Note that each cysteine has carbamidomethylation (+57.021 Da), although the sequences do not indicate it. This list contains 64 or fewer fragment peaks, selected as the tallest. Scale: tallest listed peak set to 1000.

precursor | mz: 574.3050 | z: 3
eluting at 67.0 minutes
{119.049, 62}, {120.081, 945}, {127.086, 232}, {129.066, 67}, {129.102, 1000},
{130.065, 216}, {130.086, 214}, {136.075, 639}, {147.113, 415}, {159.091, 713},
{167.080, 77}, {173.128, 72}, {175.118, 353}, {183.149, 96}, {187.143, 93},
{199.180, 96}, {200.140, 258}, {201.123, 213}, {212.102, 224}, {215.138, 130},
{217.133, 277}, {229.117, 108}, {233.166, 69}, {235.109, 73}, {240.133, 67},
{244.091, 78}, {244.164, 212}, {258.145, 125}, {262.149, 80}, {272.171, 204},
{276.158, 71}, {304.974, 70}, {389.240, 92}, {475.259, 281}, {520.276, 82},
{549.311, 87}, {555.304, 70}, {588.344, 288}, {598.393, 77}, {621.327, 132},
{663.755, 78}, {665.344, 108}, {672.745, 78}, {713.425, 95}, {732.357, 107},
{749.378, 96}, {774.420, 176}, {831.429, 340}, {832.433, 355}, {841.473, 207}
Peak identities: 129.102 y1-H2O+ | 130.086 y1-NH3+ | 147.113 y1+ | 258.145 y2-H2O+ | 276.158 y2+ | 389.240 y3+ | 520.276 y4+ | 598.393 b6+ | 621.327 y5+ | 713.425 b7+ | 732.357 y6-NH3+ | 749.378 y6+ | 841.473 b8+
Putative peptide: KLGVSLDQMQTMLEK 0.99
Molecular formula: C73H129N19O24S2 | Error: +1.9 ppm | Share of listed intensity explained: 26% | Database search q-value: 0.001 | Source protein: EF-hand domain-containing protein (DPMN_179722, A0A9D4IML2) | Organism: Dreissena polymorpha

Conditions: In terms of species, the sample is from Dreissena polymorpha. The proteins were cleaved with trypsin. For these measurements the instrument was Q Exactive HF.